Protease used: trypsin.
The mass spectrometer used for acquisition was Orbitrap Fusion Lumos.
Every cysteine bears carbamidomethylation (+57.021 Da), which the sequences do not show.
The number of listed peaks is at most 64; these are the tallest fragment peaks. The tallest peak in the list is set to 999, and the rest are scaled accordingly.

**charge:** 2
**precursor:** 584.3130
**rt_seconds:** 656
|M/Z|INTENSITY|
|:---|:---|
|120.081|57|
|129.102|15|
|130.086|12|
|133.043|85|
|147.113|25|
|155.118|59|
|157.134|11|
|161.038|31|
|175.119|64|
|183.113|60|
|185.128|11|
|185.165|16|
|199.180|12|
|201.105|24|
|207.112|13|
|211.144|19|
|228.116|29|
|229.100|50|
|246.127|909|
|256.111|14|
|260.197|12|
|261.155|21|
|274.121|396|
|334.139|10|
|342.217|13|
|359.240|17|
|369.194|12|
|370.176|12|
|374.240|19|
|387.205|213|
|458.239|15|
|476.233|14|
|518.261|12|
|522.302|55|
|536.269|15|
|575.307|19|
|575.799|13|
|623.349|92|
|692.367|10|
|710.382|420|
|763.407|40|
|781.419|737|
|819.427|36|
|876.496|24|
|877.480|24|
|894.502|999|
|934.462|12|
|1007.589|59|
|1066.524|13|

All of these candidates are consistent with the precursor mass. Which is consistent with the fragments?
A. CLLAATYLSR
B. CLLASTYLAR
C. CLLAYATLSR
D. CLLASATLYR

Final answer: B, CLLASTYLAR.

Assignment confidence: 99%
Peak identities: {"a1": 133.043, "LA-CO internal": 157.134, "y1": 175.119, "LA internal": 185.128, "a2": 246.127, "b2-H2O": 256.111, "b2": 274.121, "y3": 359.240, "b3-H2O": 369.194, "b3": 387.205, "b4": 458.239, "y4": 522.302, "parent-H2O++": 575.307, "parent-NH3++": 575.799, "y5": 623.349, "y6-H2O": 692.367, "y6": 710.382, "y7-H2O": 763.407, "y7": 781.419, "y8-H2O": 876.496, "y8-NH3": 877.480, "y8": 894.502, "y9": 1007.589}